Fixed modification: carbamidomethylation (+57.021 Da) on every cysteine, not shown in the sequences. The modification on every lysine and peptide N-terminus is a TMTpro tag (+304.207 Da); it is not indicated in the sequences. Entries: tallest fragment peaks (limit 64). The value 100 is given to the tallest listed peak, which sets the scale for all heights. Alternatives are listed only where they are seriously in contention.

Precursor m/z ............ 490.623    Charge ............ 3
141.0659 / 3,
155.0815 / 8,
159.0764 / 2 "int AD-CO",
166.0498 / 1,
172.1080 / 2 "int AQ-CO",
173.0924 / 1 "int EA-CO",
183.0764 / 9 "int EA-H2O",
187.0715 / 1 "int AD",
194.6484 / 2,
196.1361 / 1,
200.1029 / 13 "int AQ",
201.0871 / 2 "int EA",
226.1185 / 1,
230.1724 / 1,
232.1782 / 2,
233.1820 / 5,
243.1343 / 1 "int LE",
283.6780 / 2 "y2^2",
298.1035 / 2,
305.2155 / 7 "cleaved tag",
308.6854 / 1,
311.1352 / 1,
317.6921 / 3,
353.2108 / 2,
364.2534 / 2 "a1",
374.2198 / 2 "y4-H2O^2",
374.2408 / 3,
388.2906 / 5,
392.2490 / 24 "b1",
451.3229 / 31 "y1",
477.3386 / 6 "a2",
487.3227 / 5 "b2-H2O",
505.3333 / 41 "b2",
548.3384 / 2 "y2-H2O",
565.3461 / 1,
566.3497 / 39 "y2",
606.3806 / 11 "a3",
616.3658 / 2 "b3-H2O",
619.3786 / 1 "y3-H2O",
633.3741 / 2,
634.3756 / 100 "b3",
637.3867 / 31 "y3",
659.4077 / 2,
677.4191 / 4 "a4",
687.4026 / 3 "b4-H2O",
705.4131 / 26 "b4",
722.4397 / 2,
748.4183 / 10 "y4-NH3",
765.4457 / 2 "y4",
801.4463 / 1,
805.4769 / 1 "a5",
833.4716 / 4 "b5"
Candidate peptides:
  SLEAQADK, probability 99%
Mods: only the fixed ones; Formula: C51[13C]14H110N12[15N]4O21; Cleavages seen: 7 of 7; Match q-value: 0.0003; Protein: Tropomyosin beta chain (TPM2, P07951); Protein positions: 206-213; Taxon: Homo sapiens; Precursor neutral mass: 1468.847 Da; Residues the ladder does not order: none

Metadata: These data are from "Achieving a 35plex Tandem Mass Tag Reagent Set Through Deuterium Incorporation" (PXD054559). This one is from Homo sapiens. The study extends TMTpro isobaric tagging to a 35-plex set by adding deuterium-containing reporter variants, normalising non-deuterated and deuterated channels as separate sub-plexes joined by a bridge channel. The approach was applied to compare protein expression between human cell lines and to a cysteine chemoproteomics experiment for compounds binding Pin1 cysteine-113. The sample: material: cells. Digested with trypsin. Ions fragmented via HCD.